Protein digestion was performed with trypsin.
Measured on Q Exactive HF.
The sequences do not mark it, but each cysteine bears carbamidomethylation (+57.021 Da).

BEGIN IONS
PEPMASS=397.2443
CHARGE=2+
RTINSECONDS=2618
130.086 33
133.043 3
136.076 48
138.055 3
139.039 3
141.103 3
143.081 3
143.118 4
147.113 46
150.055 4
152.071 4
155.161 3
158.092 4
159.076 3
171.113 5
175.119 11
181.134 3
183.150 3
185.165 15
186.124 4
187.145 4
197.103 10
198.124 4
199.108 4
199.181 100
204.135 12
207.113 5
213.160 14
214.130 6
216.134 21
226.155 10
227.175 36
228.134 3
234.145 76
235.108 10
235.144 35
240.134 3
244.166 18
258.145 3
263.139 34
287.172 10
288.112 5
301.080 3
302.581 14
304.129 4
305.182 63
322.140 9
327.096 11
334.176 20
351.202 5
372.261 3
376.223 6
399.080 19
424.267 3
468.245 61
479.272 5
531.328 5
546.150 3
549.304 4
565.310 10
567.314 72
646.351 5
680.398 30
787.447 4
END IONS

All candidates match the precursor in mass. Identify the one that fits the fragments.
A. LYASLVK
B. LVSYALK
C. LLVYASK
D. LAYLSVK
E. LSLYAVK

LLVYASK, listed as C. b and y ion matches: 2 for A, 3 for B, 7 for C, 3 for D and 2 for E.

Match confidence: 0.99
Fragment matches:
y1	147.113
y2	234.145
y3	305.182
y4	468.245
y5	567.314
y6	680.398
b2	227.175
y1-NH3	130.086
y2-H2O	216.134
y3-H2O	287.172
y5-H2O	549.304
a2	199.181
int. AS	159.076
int. LV-CO	185.165
int. YA-CO	207.113
int. LV	213.160
int. YA	235.108
int. VY-CO	235.144
int. VY	263.139
int. YAS-H2O	304.129
int. YAS	322.140
int. VYA	334.176
int. LVY	376.223
immonium Y	136.076